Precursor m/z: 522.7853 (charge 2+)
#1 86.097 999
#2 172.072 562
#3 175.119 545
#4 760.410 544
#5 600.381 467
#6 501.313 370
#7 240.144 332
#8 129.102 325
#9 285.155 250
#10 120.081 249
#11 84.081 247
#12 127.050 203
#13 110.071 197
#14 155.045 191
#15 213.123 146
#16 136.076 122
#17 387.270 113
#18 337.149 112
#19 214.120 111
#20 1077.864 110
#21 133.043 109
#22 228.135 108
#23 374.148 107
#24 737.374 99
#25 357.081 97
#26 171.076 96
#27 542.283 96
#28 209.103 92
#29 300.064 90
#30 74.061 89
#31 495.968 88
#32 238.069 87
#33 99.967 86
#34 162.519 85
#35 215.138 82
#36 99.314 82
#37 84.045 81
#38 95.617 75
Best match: GNLC(cam)VNIVR
Confidence: 0.99
Molecular formula: C43H77N15O13S
Calculated monoisotopic mass: 1043.5546 Da
Mass error: +1.4 ppm
Matched intensity: 57%
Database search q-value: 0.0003
Measured neutral mass: 1043.556 Da
Matched peaks:
#1 86.097 999 imm. L/I
#2 172.072 562 b2+
#3 175.119 545 y1+
#4 760.410 544 y6+
#5 600.381 467 y5+
#6 501.313 370 y4+
#7 240.144 332 none
#8 129.102 325 none
#9 285.155 250 b3+
#10 120.081 249 none
#11 84.081 247 none
#12 127.050 203 none
#13 110.071 197 none
#14 155.045 191 b2-NH3+
#15 213.123 146 none
#16 136.076 122 none
#17 387.270 113 y3+
#18 337.149 112 none
#19 214.120 111 internal VN
#20 1077.864 110 none
#21 133.043 109 imm. C(cam)
#22 228.135 108 internal NL
#23 374.148 107 internal C(cam)VN
#24 737.374 99 none
#25 357.081 97 none
#26 171.076 96 none
#27 542.283 96 none
#28 209.103 92 none
#29 300.064 90 none
#30 74.061 89 none
#31 495.968 88 none
#32 238.069 87 none
#33 99.967 86 none
#34 162.519 85 none
#35 215.138 82 none
#36 99.314 82 none
#37 84.045 81 none
#38 95.617 75 none

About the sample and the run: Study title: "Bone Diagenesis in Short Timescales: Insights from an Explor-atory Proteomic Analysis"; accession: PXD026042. Source organism: Rattus rattus. The sample: material: limb bone; extract: acid-insoluble guanidine hydrochloride extract. The enzyme used for digestion was trypsin. The spectra were recorded on Q Exactive HF.